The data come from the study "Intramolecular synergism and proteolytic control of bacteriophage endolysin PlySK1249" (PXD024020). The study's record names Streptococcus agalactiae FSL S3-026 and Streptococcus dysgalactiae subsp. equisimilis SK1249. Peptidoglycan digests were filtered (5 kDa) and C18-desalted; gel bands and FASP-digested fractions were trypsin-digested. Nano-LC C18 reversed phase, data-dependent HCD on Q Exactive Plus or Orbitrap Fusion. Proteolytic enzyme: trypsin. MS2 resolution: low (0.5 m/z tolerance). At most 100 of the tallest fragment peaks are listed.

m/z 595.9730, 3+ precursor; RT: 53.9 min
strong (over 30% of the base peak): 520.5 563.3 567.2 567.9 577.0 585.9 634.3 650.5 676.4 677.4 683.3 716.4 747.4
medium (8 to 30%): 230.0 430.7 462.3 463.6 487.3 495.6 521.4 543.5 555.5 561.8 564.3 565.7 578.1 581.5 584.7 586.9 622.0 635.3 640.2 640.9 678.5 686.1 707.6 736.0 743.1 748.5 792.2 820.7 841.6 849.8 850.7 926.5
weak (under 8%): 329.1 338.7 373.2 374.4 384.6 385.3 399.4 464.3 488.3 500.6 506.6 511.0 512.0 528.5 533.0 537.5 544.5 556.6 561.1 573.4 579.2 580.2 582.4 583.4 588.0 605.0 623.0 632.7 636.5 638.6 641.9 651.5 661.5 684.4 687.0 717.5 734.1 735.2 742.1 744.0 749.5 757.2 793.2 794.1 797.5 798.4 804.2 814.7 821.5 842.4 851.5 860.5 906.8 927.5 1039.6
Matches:
1. TTGHTEAVEIIFNPEK, probability 0.99
Mods: none | Chemical formula: C79H124N20O27 | Monoisotopic mass: 1784.8945 Da | Mass error: +1.5 ppm | Explained intensity: 35% | Cleavages seen: 8 of 15 | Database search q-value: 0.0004 | From protein: Peptide methionine sulfoxide reductase MsrA (msrA, Q8E434) | Protein's organism: Streptococcus agalactiae | Precursor neutral mass: 1784.897 Da
Matched peaks: b11^2 = 577.0, b10^2 = 520.5, y5 = 634.3, y6 = 747.4, b12^2 = 650.5, b11-H2O^2 = 567.9, y4 = 487.3, b13^2 = 707.6, y5 13C = 635.3, b15^2 = 820.7, b9^2 = 463.6, y6 13C = 748.5, y14^2 = 792.2, y8^2 = 495.6, b9 = 926.5, y3 = 373.2, b8 = 797.5, y4 13C = 488.3, y7 = 860.5, b10 = 1039.6, b8 13C = 798.4, b9 13C = 927.5